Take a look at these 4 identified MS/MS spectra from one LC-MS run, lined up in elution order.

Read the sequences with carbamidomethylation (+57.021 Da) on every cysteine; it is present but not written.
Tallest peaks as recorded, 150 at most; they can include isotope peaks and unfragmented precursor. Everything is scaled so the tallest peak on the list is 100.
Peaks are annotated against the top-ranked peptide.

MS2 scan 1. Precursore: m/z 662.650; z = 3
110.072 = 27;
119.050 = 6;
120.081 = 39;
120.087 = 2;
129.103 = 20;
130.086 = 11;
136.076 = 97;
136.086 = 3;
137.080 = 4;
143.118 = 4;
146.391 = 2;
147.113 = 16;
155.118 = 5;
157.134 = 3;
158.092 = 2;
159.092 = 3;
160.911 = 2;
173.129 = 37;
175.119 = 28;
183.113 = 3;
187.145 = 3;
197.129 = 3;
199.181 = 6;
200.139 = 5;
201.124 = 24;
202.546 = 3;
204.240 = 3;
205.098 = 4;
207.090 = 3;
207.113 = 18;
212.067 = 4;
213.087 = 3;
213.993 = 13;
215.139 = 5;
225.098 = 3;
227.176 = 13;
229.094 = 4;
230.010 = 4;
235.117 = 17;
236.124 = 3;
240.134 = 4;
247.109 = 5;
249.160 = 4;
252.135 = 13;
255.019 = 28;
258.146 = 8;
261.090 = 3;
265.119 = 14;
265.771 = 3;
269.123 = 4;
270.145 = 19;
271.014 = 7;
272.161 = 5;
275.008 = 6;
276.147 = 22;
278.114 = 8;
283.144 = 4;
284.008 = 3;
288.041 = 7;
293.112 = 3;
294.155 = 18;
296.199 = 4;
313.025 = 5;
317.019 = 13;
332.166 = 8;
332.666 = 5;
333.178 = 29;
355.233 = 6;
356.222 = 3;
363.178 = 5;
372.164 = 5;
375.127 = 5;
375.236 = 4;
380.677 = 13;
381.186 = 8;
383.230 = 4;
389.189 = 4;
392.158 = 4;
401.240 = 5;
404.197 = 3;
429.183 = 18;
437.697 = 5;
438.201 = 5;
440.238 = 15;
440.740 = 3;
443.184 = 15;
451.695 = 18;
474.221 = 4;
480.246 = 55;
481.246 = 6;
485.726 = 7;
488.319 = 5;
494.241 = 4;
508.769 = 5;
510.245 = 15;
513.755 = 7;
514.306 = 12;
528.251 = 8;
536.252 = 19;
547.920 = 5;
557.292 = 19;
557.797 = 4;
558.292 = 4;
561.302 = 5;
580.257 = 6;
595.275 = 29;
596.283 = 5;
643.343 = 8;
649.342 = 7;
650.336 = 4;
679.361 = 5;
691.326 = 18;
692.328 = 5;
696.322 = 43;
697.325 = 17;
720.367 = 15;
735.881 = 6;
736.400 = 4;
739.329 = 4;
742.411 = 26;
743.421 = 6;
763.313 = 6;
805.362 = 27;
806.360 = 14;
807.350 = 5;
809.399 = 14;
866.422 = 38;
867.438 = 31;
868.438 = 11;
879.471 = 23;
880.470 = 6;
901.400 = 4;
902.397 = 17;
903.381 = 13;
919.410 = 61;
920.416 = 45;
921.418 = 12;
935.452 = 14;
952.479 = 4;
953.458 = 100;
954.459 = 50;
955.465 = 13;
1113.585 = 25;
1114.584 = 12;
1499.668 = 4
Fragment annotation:
m/z 147.113: y(1) +K
m/z 333.178: y(3) +GE
m/z 480.246: y(4) +F
m/z 595.275: y(5) +D
m/z 696.322: y(6) +T
m/z 809.399: y(7) +L
m/z 866.422: y(8) +G
m/z 953.458: y(9) +S
m/z 294.155: b(3) +GVH
m/z 381.186: b(4) +S
m/z 528.251: b(5) +F
m/z 691.326: b(6) +Y
m/z 805.362: b(7) +N
m/z 919.410: b(8) +N
m/z 130.086: y(1)-NH3
m/z 258.146: y(2)-H2O
m/z 935.452: y(9)-H2O
m/z 276.147: b(3)-H2O
m/z 363.178: b(4)-H2O
m/z 510.245: b(5)-H2O
m/z 901.400: b(8)-H2O
m/z 902.397: b(8)-NH3
m/z 451.695: b(8)-NH3++
m/z 580.257: b(11)-NH3++
m/z 129.103: a(2)
m/z 173.129: internal IS-CO
m/z 183.113: internal IS-H2O
m/z 187.145: internal LT-CO
m/z 197.129: internal LT-H2O
m/z 201.124: internal IS
m/z 205.098: internal FG
m/z 207.090: internal HS-H2O
m/z 215.139: internal LT
m/z 225.098: internal HS
m/z 229.094: internal NN
m/z 272.161: internal GLT
m/z 278.114: internal YN
m/z 372.164: internal HSF
m/z 392.158: internal YNN
m/z 110.072: Imm-H
m/z 120.081: Imm-F
m/z 136.076: Imm-Y
m/z 137.080: Imm-Y M+1
m/z 481.246: y(4) M+1
m/z 596.283: y(5) M+1
m/z 692.328: b(6) M+1
m/z 697.325: y(6) M+1
m/z 806.360: b(7) M+1
m/z 920.416: b(8) M+1
m/z 921.418: b(8) M+2
m/z 954.459: y(9) M+1
m/z 955.465: y(9) M+2
Possible peptides:
#1 GVHSFYNNISGLTDFGEK at M+1 | good
PTMs: none; Explained intensity: 58%; From protein: Dipeptidase 2 (DPEP2, Q9H4A9)

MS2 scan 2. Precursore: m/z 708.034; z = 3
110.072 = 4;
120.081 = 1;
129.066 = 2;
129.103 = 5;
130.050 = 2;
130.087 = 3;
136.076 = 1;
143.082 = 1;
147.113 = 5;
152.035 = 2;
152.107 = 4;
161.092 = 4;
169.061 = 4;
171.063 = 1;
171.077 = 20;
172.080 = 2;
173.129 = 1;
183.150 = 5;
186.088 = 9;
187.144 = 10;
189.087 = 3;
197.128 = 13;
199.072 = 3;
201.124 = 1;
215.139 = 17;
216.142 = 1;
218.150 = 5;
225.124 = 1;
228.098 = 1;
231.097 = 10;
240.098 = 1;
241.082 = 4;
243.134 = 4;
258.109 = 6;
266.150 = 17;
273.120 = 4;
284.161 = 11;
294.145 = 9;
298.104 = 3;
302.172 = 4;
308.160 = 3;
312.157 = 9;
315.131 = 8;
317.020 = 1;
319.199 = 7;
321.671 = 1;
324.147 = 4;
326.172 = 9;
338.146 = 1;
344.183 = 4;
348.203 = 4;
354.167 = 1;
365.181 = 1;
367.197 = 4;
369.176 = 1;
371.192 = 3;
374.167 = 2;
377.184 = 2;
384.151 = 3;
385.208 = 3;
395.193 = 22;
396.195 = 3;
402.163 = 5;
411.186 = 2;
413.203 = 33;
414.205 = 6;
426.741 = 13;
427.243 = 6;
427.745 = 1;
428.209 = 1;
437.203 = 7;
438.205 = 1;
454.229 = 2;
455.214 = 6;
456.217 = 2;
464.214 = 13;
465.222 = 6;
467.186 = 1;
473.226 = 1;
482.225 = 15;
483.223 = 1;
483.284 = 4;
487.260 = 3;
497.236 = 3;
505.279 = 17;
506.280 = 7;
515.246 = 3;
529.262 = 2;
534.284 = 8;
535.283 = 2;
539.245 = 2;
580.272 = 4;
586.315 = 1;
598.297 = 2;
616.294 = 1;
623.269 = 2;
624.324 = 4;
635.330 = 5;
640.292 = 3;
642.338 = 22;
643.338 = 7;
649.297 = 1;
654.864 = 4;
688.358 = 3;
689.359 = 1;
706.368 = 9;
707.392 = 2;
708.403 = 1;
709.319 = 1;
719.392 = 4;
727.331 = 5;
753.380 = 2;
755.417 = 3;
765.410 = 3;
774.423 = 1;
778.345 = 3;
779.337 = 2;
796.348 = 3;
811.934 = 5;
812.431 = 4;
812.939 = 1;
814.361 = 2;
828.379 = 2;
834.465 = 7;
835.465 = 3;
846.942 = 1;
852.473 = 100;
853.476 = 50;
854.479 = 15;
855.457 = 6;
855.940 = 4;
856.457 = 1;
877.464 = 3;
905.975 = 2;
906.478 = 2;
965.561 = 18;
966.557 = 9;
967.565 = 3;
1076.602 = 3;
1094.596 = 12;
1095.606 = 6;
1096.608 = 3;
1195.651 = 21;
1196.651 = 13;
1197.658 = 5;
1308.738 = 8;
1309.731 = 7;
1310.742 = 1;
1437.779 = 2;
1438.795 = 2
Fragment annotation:
m/z 147.113: y(1) +K
m/z 218.150: y(2) +A
m/z 319.199: y(3) +T
m/z 505.279: y(4) +W
m/z 642.338: y(5) +H
m/z 321.671: y(5)++
m/z 755.417: y(6) +I
m/z 852.473: y(7) +P
m/z 426.741: y(7)++
m/z 965.561: y(8) +I
m/z 483.284: y(8)++
m/z 1094.596: y(9) +E
m/z 1195.651: y(10) +T
m/z 1308.738: y(11) +L
m/z 654.864: y(11)++
m/z 1437.779: y(12) +E
m/z 719.392: y(12)++
m/z 811.934: y(14)++ +GQ
m/z 855.457: y(15)++ +S
m/z 905.975: y(16)++ +T
m/z 199.072: b(2) +[-17.0265]-QS
m/z 312.157: b(3) +L
m/z 413.203: b(4) +T
m/z 814.361: b(8)
m/z 129.103: y(1)-H2O
m/z 130.087: y(1)-NH3
m/z 201.124: y(2)-NH3
m/z 302.172: y(3)-NH3
m/z 624.324: y(5)-H2O
m/z 834.465: y(7)-H2O
m/z 1076.602: y(9)-H2O
m/z 774.423: y(13)-H2O++
m/z 846.942: y(15)-NH3++
m/z 294.145: b(3)-H2O
m/z 395.193: b(4)-H2O
m/z 482.225: b(5)-H2O
m/z 539.245: b(6)-H2O
m/z 796.348: b(8)-H2O
m/z 171.077: a(2)
m/z 284.161: a(3)
m/z 385.208: a(4)
m/z 161.092: internal TS-CO
m/z 186.088: internal GQ
m/z 187.144: internal LT-CO
m/z 189.087: internal TS
m/z 197.128: internal LT-H2O
m/z 215.139: internal LT
m/z 225.124: internal EL-H2O
m/z 231.097: internal TE
m/z 240.098: internal QE-H2O
m/z 243.134: internal EL
m/z 258.109: internal QE
m/z 273.120: internal SGQ
m/z 315.131: internal GQE
m/z 324.147: internal HW
m/z 326.172: internal ELT-H2O
m/z 344.183: internal ELT
m/z 348.203: internal PIH
m/z 371.192: internal QEL
m/z 374.167: internal TSGQ
m/z 402.163: internal SGQE
m/z 473.226: internal ELTE
m/z 534.284: internal PIHW
m/z 635.330: internal PIHWT
m/z 706.368: internal PIHWTA
m/z 110.072: Imm-H
m/z 172.080: a(2) M+1
m/z 216.142: internal LT M+1
m/z 396.195: b(4)-H2O M+1
m/z 414.205: b(4) M+1
m/z 427.243: y(7)++ M+1
m/z 427.745: y(7)++ M+2
m/z 506.280: y(4) M+1
m/z 535.283: internal PIHW M+1
m/z 643.338: y(5) M+1
m/z 812.431: y(14)++ M+1
m/z 812.939: y(14)++ M+2
m/z 835.465: y(7)-H2O M+1
m/z 853.476: y(7) M+1
m/z 854.479: y(7) M+2
m/z 906.478: y(16)++ M+1
m/z 966.557: y(8) M+1
m/z 967.565: y(8) M+2
m/z 1095.606: y(9) M+1
m/z 1096.608: y(9) M+2
m/z 1196.651: y(10) M+1
m/z 1197.658: y(10) M+2
m/z 1309.731: y(11) M+1
m/z 1310.742: y(11) M+2
Possible peptides:
#1 [-17.0265]-QSLTSGQELTEIPIHWTAK | firm
PTMs: cyclisation to pyroglutamate on the N-terminus; Explained intensity: 81%; From protein: Dipeptidase 2 (DPEP2, Q9H4A9)

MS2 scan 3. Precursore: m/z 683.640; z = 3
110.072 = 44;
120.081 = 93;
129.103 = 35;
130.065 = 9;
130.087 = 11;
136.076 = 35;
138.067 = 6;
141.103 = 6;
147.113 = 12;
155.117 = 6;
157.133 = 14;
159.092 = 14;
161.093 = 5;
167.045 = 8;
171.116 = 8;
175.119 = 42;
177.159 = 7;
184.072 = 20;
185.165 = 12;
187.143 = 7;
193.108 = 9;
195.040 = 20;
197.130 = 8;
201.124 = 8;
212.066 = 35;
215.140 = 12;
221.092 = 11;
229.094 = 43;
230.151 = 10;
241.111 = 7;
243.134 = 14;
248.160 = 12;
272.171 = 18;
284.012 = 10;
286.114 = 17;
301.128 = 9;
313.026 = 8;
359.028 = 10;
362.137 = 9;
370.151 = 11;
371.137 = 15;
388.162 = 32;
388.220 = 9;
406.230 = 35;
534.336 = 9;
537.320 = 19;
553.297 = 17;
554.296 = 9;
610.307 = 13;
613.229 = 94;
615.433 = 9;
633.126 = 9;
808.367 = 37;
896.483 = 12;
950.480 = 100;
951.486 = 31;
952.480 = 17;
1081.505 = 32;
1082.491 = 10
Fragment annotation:
m/z 147.113: y(1) +K
m/z 248.160: y(2) +T
m/z 406.230: y(4) +GT
m/z 553.297: y(5) +F
m/z 950.480: y(8) +PNW
m/z 1081.505: y(9) +M
m/z 808.367: y(13)++
m/z 229.094: b(2) +NN
m/z 286.114: b(3) +G
m/z 129.103: y(1)-H2O
m/z 130.087: y(1)-NH3
m/z 230.151: y(2)-H2O
m/z 388.220: y(4)-H2O
m/z 212.066: b(2)-NH3
m/z 301.128: internal YH
m/z 370.151: internal SYH-H2O
m/z 388.162: internal SYH
m/z 110.072: Imm-H
m/z 120.081: Imm-F
m/z 136.076: Imm-Y
m/z 159.092: Imm-W
m/z 554.296: y(5) M+1
m/z 951.486: y(8) M+1
Possible peptides:
#1 NNGFFSYHMPNWFGTTK at M+1 | good
PTMs: none; Explained intensity: 58%; From protein: Cochlin (COCH, O43405)

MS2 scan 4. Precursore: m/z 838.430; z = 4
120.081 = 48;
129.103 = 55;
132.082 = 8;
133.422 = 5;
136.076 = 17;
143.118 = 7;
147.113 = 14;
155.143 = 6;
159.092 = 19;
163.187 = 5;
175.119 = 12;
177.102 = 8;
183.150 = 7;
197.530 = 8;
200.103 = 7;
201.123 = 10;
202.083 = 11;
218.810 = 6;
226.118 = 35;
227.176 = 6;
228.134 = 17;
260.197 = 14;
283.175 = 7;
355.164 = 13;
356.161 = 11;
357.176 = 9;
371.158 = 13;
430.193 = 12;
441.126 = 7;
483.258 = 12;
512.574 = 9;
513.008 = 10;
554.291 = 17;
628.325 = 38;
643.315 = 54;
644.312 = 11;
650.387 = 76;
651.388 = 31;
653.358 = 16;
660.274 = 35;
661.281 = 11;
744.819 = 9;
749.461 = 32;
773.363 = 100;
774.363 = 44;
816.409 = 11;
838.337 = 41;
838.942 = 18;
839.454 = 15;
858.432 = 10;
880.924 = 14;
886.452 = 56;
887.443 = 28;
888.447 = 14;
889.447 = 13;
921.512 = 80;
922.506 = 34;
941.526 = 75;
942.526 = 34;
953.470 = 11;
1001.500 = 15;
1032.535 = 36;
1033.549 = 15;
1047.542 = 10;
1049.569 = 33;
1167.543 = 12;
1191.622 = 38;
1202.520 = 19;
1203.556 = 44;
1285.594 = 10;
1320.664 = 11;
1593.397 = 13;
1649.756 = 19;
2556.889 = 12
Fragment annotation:
m/z 147.113: y(1) +K
m/z 260.197: y(2) +L
m/z 650.387: y(6)
m/z 749.461: y(7) +V
m/z 921.512: y(9) +GD
m/z 1049.569: y(10) +Q
m/z 660.274: b(5)
m/z 773.363: b(6) +L
m/z 886.452: b(7) +L
m/z 1001.500: b(16)++
m/z 129.103: y(1)-H2O
m/z 1032.535: y(10)-NH3
m/z 202.083: internal NS
m/z 226.118: internal PQ
m/z 227.176: internal LL
m/z 228.134: internal LN
m/z 355.164: internal PQE
m/z 430.193: internal LNSD
m/z 483.258: internal KPQE
m/z 120.081: Imm-F
m/z 159.092: Imm-W
m/z 651.388: y(6) M+1
m/z 661.281: b(5) M+1
m/z 774.363: b(6) M+1
Possible peptides:
#1 NREEMLLNSDIFWKPQEAVQGDVGSFVLK at M+1 | good
PTMs: none; Explained intensity: 49%; From protein: 2-hydroxyacyl-CoA lyase 2 (ILVBL, A1L0T0)

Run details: Species sampled: Homo sapiens. The digest was prepared with trypsin. For these spectra the fragmentation method was HCD.